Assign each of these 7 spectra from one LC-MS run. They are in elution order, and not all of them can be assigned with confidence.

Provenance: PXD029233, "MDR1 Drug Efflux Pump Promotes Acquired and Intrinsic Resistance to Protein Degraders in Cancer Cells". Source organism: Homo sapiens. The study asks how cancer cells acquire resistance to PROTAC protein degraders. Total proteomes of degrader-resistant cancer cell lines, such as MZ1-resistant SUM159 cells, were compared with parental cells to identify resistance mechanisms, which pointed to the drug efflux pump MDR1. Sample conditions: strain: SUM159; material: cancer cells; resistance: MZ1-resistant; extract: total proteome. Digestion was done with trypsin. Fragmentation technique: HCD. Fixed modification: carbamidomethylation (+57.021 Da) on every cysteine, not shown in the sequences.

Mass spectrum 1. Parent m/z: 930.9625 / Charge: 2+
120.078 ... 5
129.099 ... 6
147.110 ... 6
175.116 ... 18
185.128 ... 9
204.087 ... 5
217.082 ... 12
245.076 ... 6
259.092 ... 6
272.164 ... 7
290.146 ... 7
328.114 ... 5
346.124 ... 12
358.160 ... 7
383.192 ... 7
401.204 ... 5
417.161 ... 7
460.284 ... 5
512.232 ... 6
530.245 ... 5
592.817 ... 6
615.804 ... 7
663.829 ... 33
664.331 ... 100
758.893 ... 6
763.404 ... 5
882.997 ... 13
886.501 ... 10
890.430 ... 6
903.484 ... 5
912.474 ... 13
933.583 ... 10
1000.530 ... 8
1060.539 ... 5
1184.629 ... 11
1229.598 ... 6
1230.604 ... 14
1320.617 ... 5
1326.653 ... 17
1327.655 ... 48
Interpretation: TENPVIM[+15.9949]GLSSQN[+0.9840]GQLR (medium)
Labelled peaks:
* 175.116 = y1
* 890.430 = y8
* 1060.539 = y10
* 758.893 = y14 2+
* 328.114 = b3-NH3

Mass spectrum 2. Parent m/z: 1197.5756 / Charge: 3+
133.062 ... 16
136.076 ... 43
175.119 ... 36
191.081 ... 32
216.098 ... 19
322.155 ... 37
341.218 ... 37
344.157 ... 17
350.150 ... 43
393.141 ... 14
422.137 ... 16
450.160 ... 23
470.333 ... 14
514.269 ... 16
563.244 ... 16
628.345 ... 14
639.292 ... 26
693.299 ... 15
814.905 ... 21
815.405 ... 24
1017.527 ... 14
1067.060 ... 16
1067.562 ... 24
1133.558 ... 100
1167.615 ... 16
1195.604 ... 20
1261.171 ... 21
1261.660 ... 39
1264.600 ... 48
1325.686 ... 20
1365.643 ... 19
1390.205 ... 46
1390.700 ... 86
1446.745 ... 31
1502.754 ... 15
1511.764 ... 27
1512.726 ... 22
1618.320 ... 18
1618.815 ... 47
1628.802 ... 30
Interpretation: NDYGIQPN[+0.9840]CPAVPFSVTVPDM[+15.9949]TESPTFHPLLK isolated at M+2 (very low); alternatively NDYGIQPNCPAVPFSVTVPDM[+15.9949]TESPTFHPLLK isolated at M+3 (very low); alternatively NDYGIQ[+0.9840]PNCPAVPFSVTVPDM[+15.9949]TESPTFHPLLK isolated at M+2 (very low)
The extra dalton could be deamidation or an isotope peak.
Labelled peaks for the leading candidate:
* 470.333 = y4
* 1628.802 = y14
* 814.905 = y14 2+
* 393.141 = b3
* 450.160 = b4
* 563.244 = b5
* 136.076 = Y immonium
* 815.405 = y14 2+ isotope

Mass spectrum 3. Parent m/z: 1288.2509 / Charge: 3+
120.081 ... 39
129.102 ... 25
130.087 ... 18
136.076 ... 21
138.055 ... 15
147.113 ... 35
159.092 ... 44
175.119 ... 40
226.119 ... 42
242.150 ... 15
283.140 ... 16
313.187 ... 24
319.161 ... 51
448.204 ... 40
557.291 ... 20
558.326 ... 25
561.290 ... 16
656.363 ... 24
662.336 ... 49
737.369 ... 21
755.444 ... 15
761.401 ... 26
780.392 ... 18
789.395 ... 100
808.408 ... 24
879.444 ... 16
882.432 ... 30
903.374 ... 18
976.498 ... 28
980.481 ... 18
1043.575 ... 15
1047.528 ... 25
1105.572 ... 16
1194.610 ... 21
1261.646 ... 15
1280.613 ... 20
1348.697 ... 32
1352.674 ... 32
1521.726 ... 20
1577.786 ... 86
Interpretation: QAIDDDCNQTGQM[+15.9949]TAGFLDWPQGTFASQVTLEGDK isolated at M+2 (medium); alternatively QAIDDDCN[+0.9840]QTGQM[+15.9949]TAGFLDWPQGTFASQVTLEGDK isolated at M+1 (very low)
The extra dalton could be deamidation or an isotope peak.
Labelled peaks for the leading candidate:
* 147.113 = y1
* 319.161 = y3
* 448.204 = y4
* 561.290 = y5
* 662.336 = y6
* 761.401 = y7
* 976.498 = y9
* 1047.528 = y10
* 1194.610 = y11
* 1352.674 = y13
* 1577.786 = y15
* 789.395 = y15 2+
* 882.432 = y16 2+
* 313.187 = b3
* 129.102 = y1-H2O
* 130.087 = y1-NH3
* 780.392 = y15-H2O 2+
* 226.119 = internal PQ
* 283.140 = internal PQG
* 120.081 = F immonium
* 159.092 = W immonium

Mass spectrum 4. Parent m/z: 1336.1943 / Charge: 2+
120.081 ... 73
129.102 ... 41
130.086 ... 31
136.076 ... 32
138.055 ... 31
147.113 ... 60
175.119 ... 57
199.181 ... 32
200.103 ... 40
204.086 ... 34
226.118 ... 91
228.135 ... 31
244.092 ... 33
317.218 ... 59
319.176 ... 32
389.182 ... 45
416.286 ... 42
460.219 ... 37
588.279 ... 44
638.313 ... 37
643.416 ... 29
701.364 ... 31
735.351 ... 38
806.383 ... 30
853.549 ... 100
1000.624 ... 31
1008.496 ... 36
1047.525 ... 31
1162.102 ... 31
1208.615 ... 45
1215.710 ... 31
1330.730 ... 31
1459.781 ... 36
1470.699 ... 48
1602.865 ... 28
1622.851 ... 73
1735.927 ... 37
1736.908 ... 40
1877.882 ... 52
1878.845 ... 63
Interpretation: AAGFPQYAQLYEDSQFPINIVAVK isolated at M+2 (high)
Elemental formula: C125H185N29O36
Explained intensity: 67%
Labelled peaks:
* 147.113 = y1
* 317.218 = y3
* 416.286 = y4
* 643.416 = y6
* 853.549 = y8
* 1000.624 = y9
* 1215.710 = y11
* 1330.730 = y12
* 1459.781 = y13
* 1622.851 = y14
* 1735.927 = y15
* 1162.102 = y20 2+
* 200.103 = b3
* 735.351 = b7
* 806.383 = b8
* 1047.525 = b10
* 129.102 = y1-H2O
* 130.086 = y1-NH3
* 226.118 = internal PQ
* 228.135 = internal IN
* 389.182 = internal PQY
* 460.219 = internal PQYA
* 588.279 = internal PQYAQ
* 701.364 = internal PQYAQL
* 120.081 = F immonium
* 136.076 = Y immonium

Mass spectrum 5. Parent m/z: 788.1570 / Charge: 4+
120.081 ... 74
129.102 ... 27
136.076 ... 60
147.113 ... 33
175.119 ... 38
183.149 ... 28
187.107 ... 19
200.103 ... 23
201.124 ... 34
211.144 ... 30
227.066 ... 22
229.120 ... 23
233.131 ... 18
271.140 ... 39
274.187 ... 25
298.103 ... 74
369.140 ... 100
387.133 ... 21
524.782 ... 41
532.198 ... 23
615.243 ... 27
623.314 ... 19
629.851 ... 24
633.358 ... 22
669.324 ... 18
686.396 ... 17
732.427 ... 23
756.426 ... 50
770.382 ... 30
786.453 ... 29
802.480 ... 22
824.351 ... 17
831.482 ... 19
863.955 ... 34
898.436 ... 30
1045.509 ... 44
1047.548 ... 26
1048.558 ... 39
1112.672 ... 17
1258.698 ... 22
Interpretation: VAM[+15.9949]N[+0.9840]VYELSSAAGLPCEIDPALVVALSSQK (very low); alternatively VAM[+15.9949]NVYELSSAAGLPCEIDPALVVALSSQK isolated at M+1 (very low)
The extra dalton could be deamidation or an isotope peak.
Labelled peaks for the leading candidate:
* 147.113 = y1
* 633.358 = y6
* 732.427 = y7
* 1112.672 = y11
* 863.955 = y16 2+
* 824.351 = b7
* 129.102 = y1-H2O
* 136.076 = Y immonium

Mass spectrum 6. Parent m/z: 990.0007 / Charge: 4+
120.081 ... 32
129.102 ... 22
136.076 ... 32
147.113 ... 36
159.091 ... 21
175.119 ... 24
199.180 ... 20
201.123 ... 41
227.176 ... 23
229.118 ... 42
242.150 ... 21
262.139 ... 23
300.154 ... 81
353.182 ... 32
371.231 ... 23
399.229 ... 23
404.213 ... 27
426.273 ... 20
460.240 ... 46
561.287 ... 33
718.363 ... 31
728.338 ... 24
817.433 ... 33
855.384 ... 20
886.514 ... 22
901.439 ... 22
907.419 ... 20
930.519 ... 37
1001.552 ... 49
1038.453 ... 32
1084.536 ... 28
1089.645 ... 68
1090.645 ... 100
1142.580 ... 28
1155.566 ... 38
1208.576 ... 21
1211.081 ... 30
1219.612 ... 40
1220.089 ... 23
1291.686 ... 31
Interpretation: AIDVPGQVQVYELQPSNLEADQPLQAIMEM[+15.9949]GAVAADK isolated at M+2 (low); alternatively AIDVPGQVQVYELQPSN[+0.9840]LEADQPLQAIMEM[+15.9949]GAVAADK isolated at M+1 (very low)
The extra dalton could be deamidation or an isotope peak.
Labelled peaks for the leading candidate:
* 147.113 = y1
* 262.139 = y2
* 404.213 = y4
* 907.419 = y9
* 1038.453 = y10
* 300.154 = b3
* 399.229 = b4
* 129.102 = y1-H2O
* 371.231 = a4
* 242.150 = internal AVA
* 426.273 = internal LQAI
* 136.076 = Y immonium

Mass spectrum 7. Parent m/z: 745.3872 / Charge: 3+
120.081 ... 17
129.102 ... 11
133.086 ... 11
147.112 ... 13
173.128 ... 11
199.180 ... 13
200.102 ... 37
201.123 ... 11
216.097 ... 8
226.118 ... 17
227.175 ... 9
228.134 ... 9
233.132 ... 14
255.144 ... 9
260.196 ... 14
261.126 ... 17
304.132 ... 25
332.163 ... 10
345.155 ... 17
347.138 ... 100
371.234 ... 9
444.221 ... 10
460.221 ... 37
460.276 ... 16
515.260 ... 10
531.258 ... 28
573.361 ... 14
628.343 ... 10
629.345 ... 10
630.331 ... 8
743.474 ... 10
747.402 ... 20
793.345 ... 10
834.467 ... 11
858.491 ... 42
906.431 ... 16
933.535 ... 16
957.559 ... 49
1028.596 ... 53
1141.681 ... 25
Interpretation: [+43.0058]-TVQDLTSVVQTLLQQM[+15.9949]QDK (very low)
Labelled peaks:
* 147.112 = y1
* 793.345 = y6
* 906.431 = y7
* 129.102 = y1-H2O
* 226.118 = b2-H2O